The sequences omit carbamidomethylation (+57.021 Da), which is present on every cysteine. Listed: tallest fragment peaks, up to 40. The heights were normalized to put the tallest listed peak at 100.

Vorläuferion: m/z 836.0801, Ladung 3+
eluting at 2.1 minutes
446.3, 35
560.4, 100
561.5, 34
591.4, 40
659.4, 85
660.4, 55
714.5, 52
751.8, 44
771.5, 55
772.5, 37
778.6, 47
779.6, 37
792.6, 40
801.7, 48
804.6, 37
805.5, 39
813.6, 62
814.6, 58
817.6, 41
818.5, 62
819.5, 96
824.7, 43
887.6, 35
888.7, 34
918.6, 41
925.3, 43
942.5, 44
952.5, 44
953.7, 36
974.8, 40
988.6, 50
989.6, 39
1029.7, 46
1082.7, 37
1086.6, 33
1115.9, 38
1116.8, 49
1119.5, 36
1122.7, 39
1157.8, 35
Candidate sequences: {"[Acetyl]-VDTGSVLVESAGETMTDIVNAVTR": "probable, 85%"}
Modifications: acetylation on the N-terminus
Chemical formula: C104H176N28O41S
Calculated monoisotopic mass: 2505.2268 Da
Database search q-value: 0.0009
Neutral mass: 2505.218 Da
Order not shown by the fragments: V1-L7, S10-M15, A21-R24
Assigned peaks: 446.3 [y4] | 560.4 [y5] | 561.5 [y5 isotope] | 659.4 [y6] | 714.5 [b7] | 772.5 [y7] | 813.6 [b8] | 887.6 [y8] | 942.5 [b9] | 988.6 [y9] | 989.6 [y9 isotope]

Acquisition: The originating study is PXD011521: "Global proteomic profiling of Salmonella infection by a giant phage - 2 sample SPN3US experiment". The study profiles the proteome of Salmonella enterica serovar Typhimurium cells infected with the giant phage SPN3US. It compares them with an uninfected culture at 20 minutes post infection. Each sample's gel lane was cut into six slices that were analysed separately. Peptides were produced with trypsin as the protease. Measured on LTQ Orbitrap Velos. Expect fragment mass errors of up to 0.5 m/z.